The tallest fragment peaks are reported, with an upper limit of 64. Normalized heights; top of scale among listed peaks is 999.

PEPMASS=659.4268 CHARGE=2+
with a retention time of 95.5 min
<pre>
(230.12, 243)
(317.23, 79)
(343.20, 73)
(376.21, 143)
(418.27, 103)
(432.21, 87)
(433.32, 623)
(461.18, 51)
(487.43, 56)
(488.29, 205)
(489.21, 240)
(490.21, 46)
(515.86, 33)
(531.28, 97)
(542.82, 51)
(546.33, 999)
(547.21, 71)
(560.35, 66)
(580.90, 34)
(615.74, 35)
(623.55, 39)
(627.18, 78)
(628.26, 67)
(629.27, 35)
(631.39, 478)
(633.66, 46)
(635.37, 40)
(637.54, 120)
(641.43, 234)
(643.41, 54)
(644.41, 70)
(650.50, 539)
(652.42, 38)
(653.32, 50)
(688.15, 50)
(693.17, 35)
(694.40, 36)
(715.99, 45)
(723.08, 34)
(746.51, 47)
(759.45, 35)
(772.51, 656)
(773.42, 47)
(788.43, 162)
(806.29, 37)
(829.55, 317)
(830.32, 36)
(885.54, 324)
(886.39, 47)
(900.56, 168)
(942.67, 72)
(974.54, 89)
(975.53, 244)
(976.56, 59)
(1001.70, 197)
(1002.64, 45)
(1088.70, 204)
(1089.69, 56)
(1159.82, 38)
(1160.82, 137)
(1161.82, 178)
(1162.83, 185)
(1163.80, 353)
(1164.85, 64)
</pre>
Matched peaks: 376.21 [y1] | 433.32 [y2] | 772.51 [y5] | 829.55 [y6] | 900.56 [y7] | 1001.70 [y8] | 317.23 [b1] | 418.27 [b2] | 489.21 [b3] | 885.54 [b7] | 942.67 [b8] | 461.18 [a3] | 631.39 [a5] | 546.33 [y3 or b4] | 641.43 [b5-18 or y4-18] | 650.50 [prec-18(2+)] | 490.21 [b3 isotope] | 773.42 [y5 isotope] | 886.39 [b7 isotope] | 1002.64 [y8 isotope]
Best match: [TMT6plex]-STAGLIIGK[TMT6plex]
Confidence in the match: 0.99
Other candidates: none
Formula: C54[13C]8H110N12[15N]2O16 | Monoisotopic mass: 1316.8433 Da | Precursor mass error: -3.2 ppm | Share of listed intensity explained: 59% | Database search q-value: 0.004

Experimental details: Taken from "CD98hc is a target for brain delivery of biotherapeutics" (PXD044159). The sample was taken from Homo sapiens. The digesting enzyme was trypsin. MS/MS on Orbitrap Fusion, fragmentation by CID. Expect fragment mass errors of up to 0.5 m/z.